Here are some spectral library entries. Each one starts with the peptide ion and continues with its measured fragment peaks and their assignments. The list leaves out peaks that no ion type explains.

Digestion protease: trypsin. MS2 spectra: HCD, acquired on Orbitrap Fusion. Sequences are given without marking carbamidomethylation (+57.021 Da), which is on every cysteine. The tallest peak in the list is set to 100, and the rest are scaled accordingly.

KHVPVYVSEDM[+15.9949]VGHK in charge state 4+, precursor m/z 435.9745
Masse 136.0758 Int. 100 imm. Y
Masse 129.1024 Int. 63 y1-H2O+
Masse 147.1129 Int. 36 y1+
Masse 365.2300 Int. 24 b3+
Masse 130.0863 Int. 23 y1-NH3+
Masse 918.3931 Int. 21 y8+
Masse 854.3994 Int. 20 y8-CH4SO+
Masse 459.7032 Int. 17 y8++
Masse 538.2624 Int. 15 y14+++
Masse 702.3239 Int. 13 y6+
Masse 266.1610 Int. 12 b2+
Masse 341.1926 Int. 11 y3+
Masse 638.3247 Int. 9 y6-CH4SO+
Masse 316.1507 Int. 9 int VSE
Masse 561.3513 Int. 9 b5+
Masse 440.2613 Int. 8 y4+
Masse 284.1711 Int. 7 y2+
Confidence: firm, 99%

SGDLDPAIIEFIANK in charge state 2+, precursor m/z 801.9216
Masse 260.0877 Int. 100 b3+
Masse 1115.6455 Int. 83 y10+
Masse 129.1024 Int. 45 y1-H2O+
Masse 120.0809 Int. 41 imm. F
Masse 834.4707 Int. 34 y7+
Masse 488.1984 Int. 31 b5+
Masse 671.3761 Int. 25 int PAIIEF
Masse 147.1127 Int. 24 y1+
Masse 201.1230 Int. 20 int DL-CO
Masse 332.1937 Int. 18 y3+
Masse 169.0969 Int. 18 int PA
Masse 130.0862 Int. 18 y1-NH3+
Masse 1230.6671 Int. 17 y11+
Masse 947.5546 Int. 16 y8+
Masse 284.1241 Int. 15 int DPA
Masse 592.3442 Int. 15 y5+
Masse 524.3059 Int. 15 int PAIIE
Masse 721.3859 Int. 15 y6+
Masse 373.1712 Int. 14 b4+
Masse 445.2768 Int. 14 y4+
Masse 229.1176 Int. 13 int DL
Masse 145.0605 Int. 13 b2+
Masse 344.1469 Int. 13 int DLD
Masse 558.3228 Int. 12 y10++
Masse 261.1549 Int. 12 y2+
Masse 355.1603 Int. 12 b4-H2O+
Masse 470.1878 Int. 12 b5-H2O+
Masse 298.2127 Int. 12 int AII
Masse 286.1394 Int. 10 int GDL
Confidence: firm, 99%